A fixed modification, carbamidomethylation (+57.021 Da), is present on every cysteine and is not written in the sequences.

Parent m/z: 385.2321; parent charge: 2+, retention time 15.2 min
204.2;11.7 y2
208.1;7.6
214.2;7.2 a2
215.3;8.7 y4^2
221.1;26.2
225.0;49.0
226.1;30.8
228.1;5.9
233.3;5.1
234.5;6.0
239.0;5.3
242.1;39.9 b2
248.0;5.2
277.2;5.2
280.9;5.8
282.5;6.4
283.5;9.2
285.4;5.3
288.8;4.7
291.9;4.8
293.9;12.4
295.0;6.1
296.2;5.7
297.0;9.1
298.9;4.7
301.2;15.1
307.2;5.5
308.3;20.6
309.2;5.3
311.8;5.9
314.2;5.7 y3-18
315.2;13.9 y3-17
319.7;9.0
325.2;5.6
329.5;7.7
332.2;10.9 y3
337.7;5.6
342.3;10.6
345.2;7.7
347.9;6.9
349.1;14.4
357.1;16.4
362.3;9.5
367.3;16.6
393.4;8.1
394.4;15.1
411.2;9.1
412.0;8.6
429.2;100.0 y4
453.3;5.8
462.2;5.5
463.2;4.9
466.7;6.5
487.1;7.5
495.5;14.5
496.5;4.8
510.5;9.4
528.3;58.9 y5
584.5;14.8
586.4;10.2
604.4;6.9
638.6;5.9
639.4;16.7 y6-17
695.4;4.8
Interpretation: LQVPQGK
Conf.: 95%
Elemental formula: C34H60N10O10; Share of listed intensity explained: 34%; Bonds covered: 4 of 6; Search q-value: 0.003; Source protein: Protein PFC0760c-like (CELE_T12D8.9, G5EFT0); Location: 347-353; Protein's organism: Caenorhabditis elegans; Stretches of unproven order: L1-Q2, G6-K7

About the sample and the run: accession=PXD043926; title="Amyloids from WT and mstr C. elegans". Origin (species): Caenorhabditis elegans. Experimental condition: strain: N2; genotype: wild type; material: whole worms; time: young adult; extract: amyloid enrichment (water-recovered, NaCl-precipitated insoluble fraction). Digest: trypsin. Acquired on Orbitrap Fusion Lumos with HCD. Low-resolution MS/MS; allow 0.5 m/z on fragment masses.